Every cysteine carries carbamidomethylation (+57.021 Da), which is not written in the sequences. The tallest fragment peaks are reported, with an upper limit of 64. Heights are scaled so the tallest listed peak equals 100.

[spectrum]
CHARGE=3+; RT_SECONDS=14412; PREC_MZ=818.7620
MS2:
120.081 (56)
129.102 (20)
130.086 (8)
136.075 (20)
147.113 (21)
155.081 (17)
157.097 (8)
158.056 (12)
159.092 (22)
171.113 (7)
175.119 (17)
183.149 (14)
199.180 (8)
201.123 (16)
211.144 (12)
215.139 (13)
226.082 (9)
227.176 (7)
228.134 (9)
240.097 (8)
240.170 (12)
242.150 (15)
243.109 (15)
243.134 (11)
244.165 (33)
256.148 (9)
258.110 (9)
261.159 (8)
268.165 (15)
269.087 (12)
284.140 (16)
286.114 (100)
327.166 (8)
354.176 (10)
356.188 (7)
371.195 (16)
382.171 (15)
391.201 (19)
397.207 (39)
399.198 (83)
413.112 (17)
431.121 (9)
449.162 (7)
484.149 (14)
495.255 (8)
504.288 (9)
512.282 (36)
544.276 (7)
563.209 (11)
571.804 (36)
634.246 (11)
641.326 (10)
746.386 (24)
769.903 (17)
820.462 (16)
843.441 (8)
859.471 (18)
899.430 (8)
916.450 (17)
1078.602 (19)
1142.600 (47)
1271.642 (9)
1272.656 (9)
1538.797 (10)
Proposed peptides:
#1 (+43.01)-NQLIEQFPGIEPWLNQIM(+15.99)PK, probability 75%
#2 none of these, probability 25%
Measured neutral mass: 2453.264 Da
Ions assigned: 120.081 (immonium F) | 129.102 (y1-H2O+) | 130.086 (y1-NH3+) | 147.113 (y1+) | 155.081 (int(PG)) | 158.056 (b1+) | 159.092 (immonium W) | 171.113 (int(GI)) | 199.180 (int(LI-CO)) | 215.139 (int(IE-CO)) | 227.176 (int(LI)) | 228.134 (int(LN)) | 240.097 (int(EQ-H2O)) | 242.150 (int(QL)) | 243.109 (int(NQ)) | 243.134 (int(IE)) | 244.165 (y2+) | 258.110 (int(EQ)) | 268.165 (int(PGI)) | 269.087 (b2-NH3+) | 284.140 (int(PW)) | 286.114 (b2+) | 371.195 (int(IEQ)) | 382.171 (b3-NH3+) | 391.201 (y3+) | 397.207 (int(PGIE)) | 399.198 (b3+) | 495.255 (b4-NH3+) | 504.288 (y4+) | 512.282 (b4+) | 571.804 (y9++) | 641.326 (b5+) | 746.386 (y6+) | 769.903 (y13++) | 843.441 (y14++) | 859.471 (y7+) | 899.430 (b7-NH3+) | 916.450 (b7+) | 1078.602 (y9-CH4SO+) | 1142.600 (y9+) | 1271.642 (y10+) | 1272.656 (y10+ isotope) | 1538.797 (y13+)

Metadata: Sample origin: Homo sapiens. Conditions of this sample: strain: SUM159; material: cancer cells; resistance: MZ1-resistant; extract: total proteome. Proteins were cut into peptides with trypsin. The spectra were recorded with HCD fragmentation.